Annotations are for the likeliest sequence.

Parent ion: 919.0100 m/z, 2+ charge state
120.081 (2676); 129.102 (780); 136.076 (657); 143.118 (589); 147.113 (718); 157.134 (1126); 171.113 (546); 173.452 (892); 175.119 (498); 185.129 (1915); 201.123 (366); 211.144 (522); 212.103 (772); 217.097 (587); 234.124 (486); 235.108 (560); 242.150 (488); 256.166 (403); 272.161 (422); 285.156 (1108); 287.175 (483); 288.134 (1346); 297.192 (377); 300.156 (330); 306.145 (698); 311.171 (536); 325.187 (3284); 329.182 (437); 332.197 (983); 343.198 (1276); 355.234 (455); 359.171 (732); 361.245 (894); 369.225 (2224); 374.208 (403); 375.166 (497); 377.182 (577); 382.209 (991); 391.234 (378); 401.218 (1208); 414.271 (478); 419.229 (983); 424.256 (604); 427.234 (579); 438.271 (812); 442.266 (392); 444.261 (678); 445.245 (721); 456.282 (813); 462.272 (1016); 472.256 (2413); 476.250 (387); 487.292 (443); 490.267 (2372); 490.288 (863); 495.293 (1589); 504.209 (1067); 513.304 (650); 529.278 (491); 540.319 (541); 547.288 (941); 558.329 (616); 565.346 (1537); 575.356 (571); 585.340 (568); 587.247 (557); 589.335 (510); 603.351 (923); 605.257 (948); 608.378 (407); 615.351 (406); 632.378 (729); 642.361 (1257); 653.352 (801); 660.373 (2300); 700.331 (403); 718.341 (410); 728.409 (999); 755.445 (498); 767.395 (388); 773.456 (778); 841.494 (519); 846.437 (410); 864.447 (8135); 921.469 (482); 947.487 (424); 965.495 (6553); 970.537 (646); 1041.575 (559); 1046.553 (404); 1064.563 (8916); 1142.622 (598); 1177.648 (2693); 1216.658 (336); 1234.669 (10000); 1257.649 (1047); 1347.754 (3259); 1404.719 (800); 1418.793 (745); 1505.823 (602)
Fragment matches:
ion	m/z
y(1)	147.11
y(3)	361.25
y(4)	490.29
y(5)	653.35
y(6)	767.40
y(7)	864.45
y(8)	965.50
y(9)	1064.56
y(10)	1177.65
y(11)	1234.67
y(13)	1418.79
y(14)	1505.82
b(2)	185.13
b(3)	332.20
b(4)	419.23
b(5)	490.27
b(6)	603.35
b(7)	660.37
b(8)	773.46
y(1)-H2O	129.10
y(7)-H2O	846.44
y(8)-H2O	947.49
y(9)-H2O	1046.55
y(11)-H2O	1216.66
b(4)-H2O	401.22
b(5)-H2O	472.26
b(6)-H2O	585.34
b(7)-H2O	642.36
b(8)-H2O	755.45
a(2)	157.13
a(4)	391.23
a(5)	462.27
a(6)	575.36
a(7)	632.38
int. LG-CO	143.12
int. LG	171.11
int. VT	201.12
int. PN	212.10
int. FS-H2O	217.10
int. FS	235.11
int. ALG	242.15
int. SAL	272.16
int. FSA-H2O	288.13
int. FSA	306.15
int. SALG	329.18
int. ALGI	355.23
int. PNY	375.17
int. PNYE	504.21
int. PNYET	605.26
int. PNYETL	718.34
imm. F	120.08
imm. Y	136.08
Proposed sequence: ALFSALGIVTPNYETLK (almost certain, 99%)
PTMs: none | Formula: C86H137N19O25 | Monoisotopic mass: 1836.0033 Da | Precursor mass error: +1.2 ppm | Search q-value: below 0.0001 | Organism: Sulfurospirillum multivorans | Residues the ladder does not order: A1-L2, T15-L16

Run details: Species in the dataset: Sulfurospirillum multivorans and Sulfurospirillum cavolei NBRC 109482. Recorded for this sample: material: cells; extract: crude extract, short SDS gel cleanup. Enzyme: trypsin. Peptides were fragmented with HCD and the spectra were recorded on Orbitrap Fusion.